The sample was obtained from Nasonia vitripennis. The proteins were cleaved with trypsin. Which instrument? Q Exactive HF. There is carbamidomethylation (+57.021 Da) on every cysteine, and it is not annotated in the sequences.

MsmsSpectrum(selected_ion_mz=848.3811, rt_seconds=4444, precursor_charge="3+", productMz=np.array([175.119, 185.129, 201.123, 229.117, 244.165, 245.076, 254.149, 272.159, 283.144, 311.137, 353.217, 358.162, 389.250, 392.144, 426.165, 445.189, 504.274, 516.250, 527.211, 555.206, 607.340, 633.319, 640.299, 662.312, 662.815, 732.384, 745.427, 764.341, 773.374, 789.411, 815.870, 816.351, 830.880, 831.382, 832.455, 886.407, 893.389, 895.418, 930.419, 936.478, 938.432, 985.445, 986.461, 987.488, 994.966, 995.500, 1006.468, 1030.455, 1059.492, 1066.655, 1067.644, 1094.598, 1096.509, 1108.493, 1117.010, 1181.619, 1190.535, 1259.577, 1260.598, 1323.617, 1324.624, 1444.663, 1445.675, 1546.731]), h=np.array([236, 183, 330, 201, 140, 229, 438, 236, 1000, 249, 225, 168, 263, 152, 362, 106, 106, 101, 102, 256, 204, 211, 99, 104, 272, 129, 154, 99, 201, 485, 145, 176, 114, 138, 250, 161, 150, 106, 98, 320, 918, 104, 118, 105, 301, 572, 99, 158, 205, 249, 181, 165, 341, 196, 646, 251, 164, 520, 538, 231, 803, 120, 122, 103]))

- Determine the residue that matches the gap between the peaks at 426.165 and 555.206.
  gap=129.041; residue=glutamate (E); residue mass=129.043

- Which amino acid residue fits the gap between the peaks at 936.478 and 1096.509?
  The spacing of 160.031 matches cysteine (C) with carbamidomethylation, whose residue mass is 160.031.

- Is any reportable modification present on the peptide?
  The answer is no.

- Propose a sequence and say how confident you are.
  YFDEISQDTGKYCFGVEDTLR 0.99

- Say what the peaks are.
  {"y1": 175.119, "int(IS)": 201.123, "int(DE)": 245.076, "a2": 283.144, "b2": 311.137, "int(DEI)": 358.162, "y3": 389.250, "int(FDE)": 392.144, "b3": 426.165, "y4": 504.274, "a4": 527.211, "b4": 555.206, "y5": 633.319, "y6": 732.384, "y13^2": 773.374, "y7": 789.411, "y14^2": 830.880, "y14^2 iso1": 831.382, "y15-NH3^2": 886.407, "y8": 936.478, "y16^2": 938.432, "y17-NH3^2": 986.461, "y17^2": 994.966, "y18^2": 1059.492, "y9": 1096.509, "y19-NH3^2": 1108.493, "y19^2": 1117.010, "y20^2": 1190.535, "y10": 1259.577, "y12": 1444.663, "y12 iso1": 1445.675}
Probable co-eluting peptide: DITDASVYSPYQLPK [z=2] - b2 229.117, y2 244.165, b4 445.189, y6 745.427, y7 832.455, y10 1181.619